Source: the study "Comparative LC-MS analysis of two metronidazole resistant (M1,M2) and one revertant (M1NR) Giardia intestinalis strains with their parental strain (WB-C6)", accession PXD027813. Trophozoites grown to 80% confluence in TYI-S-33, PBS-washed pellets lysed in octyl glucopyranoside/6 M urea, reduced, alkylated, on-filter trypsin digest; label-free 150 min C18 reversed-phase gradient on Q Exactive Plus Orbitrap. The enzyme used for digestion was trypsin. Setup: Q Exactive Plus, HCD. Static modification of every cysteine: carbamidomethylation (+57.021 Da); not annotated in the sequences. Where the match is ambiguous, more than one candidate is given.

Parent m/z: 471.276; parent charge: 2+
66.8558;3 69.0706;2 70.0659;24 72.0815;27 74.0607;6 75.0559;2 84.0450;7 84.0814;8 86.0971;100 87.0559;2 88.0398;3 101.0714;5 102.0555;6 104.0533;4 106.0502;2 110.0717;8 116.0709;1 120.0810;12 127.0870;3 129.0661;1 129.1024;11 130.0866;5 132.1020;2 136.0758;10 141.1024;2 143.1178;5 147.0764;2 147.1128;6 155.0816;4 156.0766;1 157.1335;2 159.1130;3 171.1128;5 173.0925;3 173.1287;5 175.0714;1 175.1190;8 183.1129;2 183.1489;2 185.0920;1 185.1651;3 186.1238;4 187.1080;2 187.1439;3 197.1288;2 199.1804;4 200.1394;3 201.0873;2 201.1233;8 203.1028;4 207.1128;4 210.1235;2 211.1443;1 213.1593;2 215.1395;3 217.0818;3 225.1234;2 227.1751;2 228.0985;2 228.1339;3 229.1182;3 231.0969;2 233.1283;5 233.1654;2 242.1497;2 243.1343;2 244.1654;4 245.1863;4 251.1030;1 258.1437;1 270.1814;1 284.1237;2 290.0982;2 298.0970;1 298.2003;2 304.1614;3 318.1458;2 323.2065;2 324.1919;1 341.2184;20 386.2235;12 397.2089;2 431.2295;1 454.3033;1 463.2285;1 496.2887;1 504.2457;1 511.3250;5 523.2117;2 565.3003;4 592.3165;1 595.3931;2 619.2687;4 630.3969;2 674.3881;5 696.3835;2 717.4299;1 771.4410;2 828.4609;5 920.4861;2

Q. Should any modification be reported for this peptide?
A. The answer is no.

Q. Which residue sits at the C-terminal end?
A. Lysine (K).

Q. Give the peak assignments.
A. [(147.1128, "y1+"), (244.1654, "y2+"), (341.2184, "y3+"), (454.3033, "y4+"), (511.3250, "y5+"), (674.3881, "y6+"), (771.4410, "y7+"), (386.2235, "y7++"), (828.4609, "y8+"), (171.1128, "b2+"), (431.2295, "b4+"), (129.1024, "y1-H2O+"), (130.0866, "y1-NH3+"), (323.2065, "y3-H2O+"), (324.1919, "y3-NH3+"), (143.1178, "a2+"), (127.0870, "internal GP-CO"), (155.0816, "internal GP"), (183.1489, "internal LP-CO"), (211.1443, "internal LP"), (318.1458, "internal GPY"), (70.0659, "immonium P"), (84.0814, "immonium K-NH3"), (86.0971, "immonium L/I"), (136.0758, "immonium Y")]

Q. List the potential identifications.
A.
1. IGPYGLPPK, confident, 99%

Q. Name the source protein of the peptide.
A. Ribosomal protein L12 (GL50803_0014938, A8B8F8, Giardia intestinalis), residues 32 to 40.